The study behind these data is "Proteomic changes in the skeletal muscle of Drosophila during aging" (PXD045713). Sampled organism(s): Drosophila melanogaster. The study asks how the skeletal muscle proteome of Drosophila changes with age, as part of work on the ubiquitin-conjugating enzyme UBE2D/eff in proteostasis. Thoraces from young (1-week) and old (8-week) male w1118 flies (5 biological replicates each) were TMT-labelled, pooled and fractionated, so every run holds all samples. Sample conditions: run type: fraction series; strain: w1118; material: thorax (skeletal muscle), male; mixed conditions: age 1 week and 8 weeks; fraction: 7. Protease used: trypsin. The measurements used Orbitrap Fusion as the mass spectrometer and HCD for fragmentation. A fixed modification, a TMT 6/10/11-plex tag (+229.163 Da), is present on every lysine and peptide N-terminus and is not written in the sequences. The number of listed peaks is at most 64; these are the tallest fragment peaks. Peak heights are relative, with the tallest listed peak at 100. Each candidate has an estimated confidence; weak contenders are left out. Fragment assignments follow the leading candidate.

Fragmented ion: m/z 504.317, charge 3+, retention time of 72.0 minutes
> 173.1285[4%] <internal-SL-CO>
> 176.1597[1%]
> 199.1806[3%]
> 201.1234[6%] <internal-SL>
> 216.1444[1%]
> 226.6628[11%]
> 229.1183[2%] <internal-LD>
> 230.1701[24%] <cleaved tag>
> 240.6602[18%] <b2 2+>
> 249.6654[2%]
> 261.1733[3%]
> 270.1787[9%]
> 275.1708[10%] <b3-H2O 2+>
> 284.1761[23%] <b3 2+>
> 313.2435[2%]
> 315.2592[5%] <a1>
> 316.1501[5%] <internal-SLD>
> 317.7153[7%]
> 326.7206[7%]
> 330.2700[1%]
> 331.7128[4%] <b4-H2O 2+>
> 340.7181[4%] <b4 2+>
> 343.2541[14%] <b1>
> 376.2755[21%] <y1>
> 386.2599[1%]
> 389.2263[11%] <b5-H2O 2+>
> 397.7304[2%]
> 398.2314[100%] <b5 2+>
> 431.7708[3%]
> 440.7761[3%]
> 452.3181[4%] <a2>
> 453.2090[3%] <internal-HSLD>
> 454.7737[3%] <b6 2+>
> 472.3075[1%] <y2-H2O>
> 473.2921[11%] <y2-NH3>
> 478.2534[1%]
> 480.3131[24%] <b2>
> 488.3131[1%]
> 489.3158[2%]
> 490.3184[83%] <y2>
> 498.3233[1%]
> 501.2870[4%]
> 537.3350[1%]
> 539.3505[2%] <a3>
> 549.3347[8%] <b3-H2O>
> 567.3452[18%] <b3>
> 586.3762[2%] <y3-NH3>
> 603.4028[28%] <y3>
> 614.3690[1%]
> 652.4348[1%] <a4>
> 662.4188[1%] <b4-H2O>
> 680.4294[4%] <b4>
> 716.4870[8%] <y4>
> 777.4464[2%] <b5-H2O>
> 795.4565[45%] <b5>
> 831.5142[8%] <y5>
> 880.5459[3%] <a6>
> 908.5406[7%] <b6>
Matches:
#1 LHSLDLINK	99%
Molecular formula: C63[13C]8H121N15[15N]2O18
Calculated monoisotopic mass: 1509.9285 Da
Cleavages seen: 8 of 8
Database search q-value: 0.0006
Species: Drosophila melanogaster
Precursor neutral mass: 1509.929 Da